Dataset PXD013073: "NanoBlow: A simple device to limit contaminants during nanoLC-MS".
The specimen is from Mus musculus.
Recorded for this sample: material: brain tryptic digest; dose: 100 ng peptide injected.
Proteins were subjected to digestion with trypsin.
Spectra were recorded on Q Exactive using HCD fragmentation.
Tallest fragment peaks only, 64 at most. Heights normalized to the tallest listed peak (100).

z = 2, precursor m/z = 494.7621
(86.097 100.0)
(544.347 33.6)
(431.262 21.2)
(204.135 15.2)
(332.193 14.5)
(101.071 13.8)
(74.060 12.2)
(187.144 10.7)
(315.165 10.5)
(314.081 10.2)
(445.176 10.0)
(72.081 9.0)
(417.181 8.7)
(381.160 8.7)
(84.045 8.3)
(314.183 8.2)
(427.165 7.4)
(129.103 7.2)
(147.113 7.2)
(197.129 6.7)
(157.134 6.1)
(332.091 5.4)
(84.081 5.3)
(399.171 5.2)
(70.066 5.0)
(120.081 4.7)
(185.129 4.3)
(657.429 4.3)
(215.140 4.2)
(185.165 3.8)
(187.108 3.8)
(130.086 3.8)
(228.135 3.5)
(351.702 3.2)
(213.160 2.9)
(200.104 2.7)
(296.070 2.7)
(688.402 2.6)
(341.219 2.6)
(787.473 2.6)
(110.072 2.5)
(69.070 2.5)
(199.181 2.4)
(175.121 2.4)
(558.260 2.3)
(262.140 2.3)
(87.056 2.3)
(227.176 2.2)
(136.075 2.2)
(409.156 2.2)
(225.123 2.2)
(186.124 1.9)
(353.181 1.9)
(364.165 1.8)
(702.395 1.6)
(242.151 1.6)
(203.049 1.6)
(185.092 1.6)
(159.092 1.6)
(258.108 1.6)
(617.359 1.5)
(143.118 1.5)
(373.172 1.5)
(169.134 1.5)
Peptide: C(+39.99)STILVQGK
Est. probability: 70%
Peak assignments: y1 = 147.113 | y2 = 204.135 | y3 = 332.193 | y4 = 431.262 | y5 = 544.347 | y6 = 657.429 | b3 = 332.091 | b4 = 445.176 | b5 = 558.260 | y1-H2O = 129.103 | y1-NH3 = 130.086 | y2-H2O = 186.124 | y2-NH3 = 187.108 | y3-H2O = 314.183 | y3-NH3 = 315.165 | b3-H2O = 314.081 | b4-H2O = 427.165 | a2 = 203.049 | a4 = 417.181 | internal LV-CO = 185.165 | internal TI-CO = 187.144 | internal TI-H2O = 197.129 | internal IL-CO = 199.181 | internal LV = 213.160 | internal TI = 215.140 | internal IL = 227.176 | internal VQ = 228.135 | internal LVQ = 341.219 | V immonium = 72.081 | T immonium = 74.060 | Q-NH3 immonium = 84.045 | K-NH3 immonium = 84.081 | L/I immonium = 86.097 | Q immonium = 101.071